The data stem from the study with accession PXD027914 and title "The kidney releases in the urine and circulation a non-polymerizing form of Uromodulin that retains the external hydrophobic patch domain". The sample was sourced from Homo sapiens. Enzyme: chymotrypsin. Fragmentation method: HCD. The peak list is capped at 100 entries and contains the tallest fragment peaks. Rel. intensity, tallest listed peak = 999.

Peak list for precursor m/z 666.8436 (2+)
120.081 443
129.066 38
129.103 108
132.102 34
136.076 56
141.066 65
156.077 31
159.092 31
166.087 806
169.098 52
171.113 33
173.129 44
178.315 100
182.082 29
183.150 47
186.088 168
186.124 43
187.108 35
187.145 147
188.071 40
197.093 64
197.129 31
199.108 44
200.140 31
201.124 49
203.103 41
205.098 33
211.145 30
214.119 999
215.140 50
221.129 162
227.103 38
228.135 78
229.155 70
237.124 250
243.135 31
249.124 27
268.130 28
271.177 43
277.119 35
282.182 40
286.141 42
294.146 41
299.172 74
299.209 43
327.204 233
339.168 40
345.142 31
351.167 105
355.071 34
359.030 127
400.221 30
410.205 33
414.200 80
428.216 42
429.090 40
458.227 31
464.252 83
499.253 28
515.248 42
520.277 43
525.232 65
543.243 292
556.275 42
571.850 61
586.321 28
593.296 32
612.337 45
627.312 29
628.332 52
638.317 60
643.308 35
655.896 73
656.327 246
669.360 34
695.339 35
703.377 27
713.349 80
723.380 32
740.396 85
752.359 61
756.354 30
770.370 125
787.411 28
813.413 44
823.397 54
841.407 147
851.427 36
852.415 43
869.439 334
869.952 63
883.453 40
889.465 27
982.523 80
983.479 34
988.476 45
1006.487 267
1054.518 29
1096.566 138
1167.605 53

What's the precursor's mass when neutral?
The m/z less the proton mass (1.00728), all multiplied by 2, is 1331.673 Da.

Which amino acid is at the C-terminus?
It is phenylalanine (F).

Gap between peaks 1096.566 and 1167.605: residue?
A residue mass of 71.037, that of alanine (A), matches the observed gap of 71.039.

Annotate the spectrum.
166.087 is y1, 237.124 is y2, 294.146 is y3, 351.167 is y4, 464.252 is y5, 593.296 is y6, 1006.487 is y11, 214.119 is b2, 327.204 is b3, 612.337 is b6, 669.360 is b7, 740.396 is b8, 869.439 is b9, 982.523 is b10, 1096.566 is b12, 1167.605 is b13, 988.476 is y11-H2O, 197.093 is b2-NH3, 851.427 is b9-H2O, 852.415 is b9-NH3, 186.124 is a2, 299.209 is a3, 129.066 is int GA, 171.113 is int IG, 183.150 is int IP-CO, 186.088 is int GGA, 199.108 is int PT, 200.140 is int NI-CO, 211.145 is int IP, 215.140 is int EI-CO, 228.135 is int NI, 243.135 is int EI, 268.130 is int PTS-H2O, 286.141 is int PTS, 299.172 is int IGGA, 345.142 is int SGAE, 414.200 is int PTSGA, 543.243 is int PTSGAE, 120.081 is imm. F

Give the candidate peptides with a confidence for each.
VNIPTSGAEIGGAF - confident, 99%

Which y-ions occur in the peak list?
y1, y2, y3, y4, y5, y6 and y11.